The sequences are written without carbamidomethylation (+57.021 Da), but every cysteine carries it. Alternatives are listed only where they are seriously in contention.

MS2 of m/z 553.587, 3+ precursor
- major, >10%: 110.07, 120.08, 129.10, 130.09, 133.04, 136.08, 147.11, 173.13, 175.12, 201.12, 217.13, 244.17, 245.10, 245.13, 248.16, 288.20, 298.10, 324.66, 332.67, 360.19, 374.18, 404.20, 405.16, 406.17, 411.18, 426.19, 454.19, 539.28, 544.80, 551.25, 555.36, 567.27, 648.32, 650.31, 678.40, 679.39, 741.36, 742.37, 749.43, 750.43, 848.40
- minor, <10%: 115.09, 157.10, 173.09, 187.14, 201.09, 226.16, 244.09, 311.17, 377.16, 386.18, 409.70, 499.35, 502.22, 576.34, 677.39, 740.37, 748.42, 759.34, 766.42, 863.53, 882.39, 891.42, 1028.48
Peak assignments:
110.07  immonium H
120.08  immonium F
129.10  a2
130.09  y1-NH3
133.04  immonium C(cam)
147.11  y1
157.10  b2
173.09  int. AE-CO
201.09  int. AE
217.13  int. PF-CO
226.16  y2-H2O
244.17  y2
245.10  int. PM[+15.9949]
245.13  int. PF
298.10  int. CH
324.66  y5(2+)
332.67  b6(2+)
386.18  y3-H2O
404.20  y3
405.16  int. PFC
411.18  int. CHI
426.19  a4
454.19  b4
539.28  a5
567.27  b5
648.32  y5
848.40  y7
882.39  b8
1028.48  y9-CH4SO
Call: GVCHIPM[+15.9949]AEPFCPK, very strong
Modified residues: oxidation on M7
Chemical formula: C72H111N19O20S3
Calculated monoisotopic mass: 1657.7415 Da
Bond coverage: 10 of 13
Source protein: S-methyl-5'-thioadenosine phosphorylase (Mtap, Q9CQ65)
Protein positions: 134-147
Organism: Mus musculus
Observed mass: 1657.739 Da
Order taken from the database: G1-V2, C3-H4, P10-F11

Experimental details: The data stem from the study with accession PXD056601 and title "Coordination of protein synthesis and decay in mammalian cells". This one is from Mus musculus. The digest was prepared with trypsin. MS2 spectra: HCD, acquired on Orbitrap Exploris 480.